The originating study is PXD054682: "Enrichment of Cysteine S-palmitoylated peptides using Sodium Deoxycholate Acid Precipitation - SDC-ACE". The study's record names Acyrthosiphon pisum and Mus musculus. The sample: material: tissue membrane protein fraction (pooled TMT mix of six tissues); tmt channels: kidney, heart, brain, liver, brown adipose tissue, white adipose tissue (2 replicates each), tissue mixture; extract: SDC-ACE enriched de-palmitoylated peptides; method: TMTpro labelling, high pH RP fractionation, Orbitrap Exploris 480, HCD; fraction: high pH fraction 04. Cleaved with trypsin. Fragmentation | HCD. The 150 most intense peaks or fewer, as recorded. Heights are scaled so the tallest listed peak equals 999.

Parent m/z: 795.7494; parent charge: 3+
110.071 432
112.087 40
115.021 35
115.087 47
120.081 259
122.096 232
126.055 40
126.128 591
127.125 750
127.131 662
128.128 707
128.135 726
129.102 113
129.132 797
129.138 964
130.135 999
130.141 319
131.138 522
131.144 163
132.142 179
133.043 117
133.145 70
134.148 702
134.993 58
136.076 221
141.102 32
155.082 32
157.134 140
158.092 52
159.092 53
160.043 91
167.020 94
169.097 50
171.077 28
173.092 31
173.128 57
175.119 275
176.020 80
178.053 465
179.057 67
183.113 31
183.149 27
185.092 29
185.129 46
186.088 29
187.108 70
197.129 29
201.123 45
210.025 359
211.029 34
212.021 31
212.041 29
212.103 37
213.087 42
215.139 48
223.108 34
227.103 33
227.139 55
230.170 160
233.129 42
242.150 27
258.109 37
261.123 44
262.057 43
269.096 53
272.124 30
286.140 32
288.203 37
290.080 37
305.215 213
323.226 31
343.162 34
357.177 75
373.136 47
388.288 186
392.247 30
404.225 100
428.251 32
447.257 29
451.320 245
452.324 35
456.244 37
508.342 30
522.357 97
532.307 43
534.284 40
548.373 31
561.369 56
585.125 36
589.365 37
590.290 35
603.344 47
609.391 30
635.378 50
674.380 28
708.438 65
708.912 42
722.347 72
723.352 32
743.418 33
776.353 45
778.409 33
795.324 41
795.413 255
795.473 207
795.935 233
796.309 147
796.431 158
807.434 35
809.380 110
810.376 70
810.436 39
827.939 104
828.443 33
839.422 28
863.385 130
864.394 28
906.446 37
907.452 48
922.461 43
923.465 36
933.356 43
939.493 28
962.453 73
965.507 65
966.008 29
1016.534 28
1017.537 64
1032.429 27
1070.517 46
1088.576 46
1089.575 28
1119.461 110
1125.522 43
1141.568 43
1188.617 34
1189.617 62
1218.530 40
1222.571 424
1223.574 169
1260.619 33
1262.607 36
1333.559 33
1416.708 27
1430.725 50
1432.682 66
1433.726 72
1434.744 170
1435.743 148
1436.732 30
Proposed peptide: AIGDVFQK(+304.21)PYVSGEADAASR
Assignment confidence: confident
Also possible: none
Modifications: a TMTpro tag on K8
Species: Mus musculus
Neutral mass: 2384.226 Da
Residues whose order the peaks leave open: A1-I2, F6-Q7, G13-E14, A15-D16, A17-S19
Identified fragments: reporter 130.14 | reporter 129.14 | reporter 129.13 | reporter 127.13 | reporter 128.14 | reporter 128.13 | reporter 134.15 | reporter 127.13 | reporter 126.13 | reporter 131.14 | y12 1222.57 | reporter 130.14 | y1 175.12 | imm. F 120.08 | imm. Y 136.08 | tag ion 305.22 | reporter 132.14 | y12 iso1 1223.57 | reporter 131.14 | a2 157.13 | y9 863.39 | y13^2 827.94 | y4 404.23 | b4 357.18 | y10 962.45 | reporter 133.15 | internal FQK(+304.21) 708.44 | y15^2 965.51 | y1-NH3 158.09 | internal GEAD 373.14 | b2 185.13 | y8 776.35 | y11 1125.52 | imm. R-NH3 112.09 | internal GEA 258.11 | b5 456.24 | y6 590.29 | y13^2 iso1 828.44 | internal IGD 286.14 | a5 428.25 | internal GDV 272.12 | y15^2 iso1 966.01 | y9 iso1 864.39 | b3 242.15